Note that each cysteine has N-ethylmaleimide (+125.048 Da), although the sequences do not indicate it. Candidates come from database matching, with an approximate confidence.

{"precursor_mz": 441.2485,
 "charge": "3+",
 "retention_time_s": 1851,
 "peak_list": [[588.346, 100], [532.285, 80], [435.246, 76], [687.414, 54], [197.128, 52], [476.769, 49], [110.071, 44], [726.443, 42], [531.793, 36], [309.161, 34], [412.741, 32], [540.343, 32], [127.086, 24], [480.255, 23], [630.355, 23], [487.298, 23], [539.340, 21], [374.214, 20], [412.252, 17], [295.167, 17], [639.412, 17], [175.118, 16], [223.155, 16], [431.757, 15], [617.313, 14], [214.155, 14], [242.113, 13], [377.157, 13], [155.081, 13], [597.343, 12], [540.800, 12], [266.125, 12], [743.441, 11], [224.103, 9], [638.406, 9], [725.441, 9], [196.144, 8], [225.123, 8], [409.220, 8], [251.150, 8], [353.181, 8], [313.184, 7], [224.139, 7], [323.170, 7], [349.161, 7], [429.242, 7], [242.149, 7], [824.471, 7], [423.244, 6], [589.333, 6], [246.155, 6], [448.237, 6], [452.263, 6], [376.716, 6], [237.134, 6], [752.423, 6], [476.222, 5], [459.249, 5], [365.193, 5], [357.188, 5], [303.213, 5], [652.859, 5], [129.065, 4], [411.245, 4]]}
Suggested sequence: QLQGAHVTIQAR (0.99)
Mods: none
Chemical formula: C56H96N20O17
Mass error: -1.9 ppm
Backbone bonds with an ion: 10 of 11
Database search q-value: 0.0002
Residues whose order the peaks leave open: G4-A5
Peak labels: y1 at 175.118, y2 at 246.155, y3 at 374.214, y4 at 487.298, y5 at 588.346, y6 at 687.414, y7 at 824.471, y7²⁺ at 412.741, y9²⁺ at 476.769, y10²⁺ at 540.800, y11²⁺ at 597.343, b2 at 242.149, y3-NH3 at 357.188, y10-H2O²⁺ at 531.793, y10-NH3²⁺ at 532.285, b2-H2O at 224.139, b2-NH3 at 225.123, b3-NH3 at 353.181, b4-H2O at 409.220, b5-H2O at 480.255, b6-H2O at 617.313, b6-H2O²⁺ at 309.161, a2 at 214.155, precursor-H2O³⁺ at 435.246, internal GA at 129.065, internal HV at 237.134, internal GAH at 266.125, internal IQA at 313.184, internal GAHV at 365.193, H immonium at 110.071

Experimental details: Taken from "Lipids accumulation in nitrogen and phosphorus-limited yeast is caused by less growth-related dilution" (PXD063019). The study covers Yarrowia lipolytica and Rhodotorula toruloides. The sample: strain: IFO0880; material: cells; method: label-free data-dependent acquisition, Orbitrap Fusion Lumos. Digestion enzyme: trypsin. Fragmentation = HCD.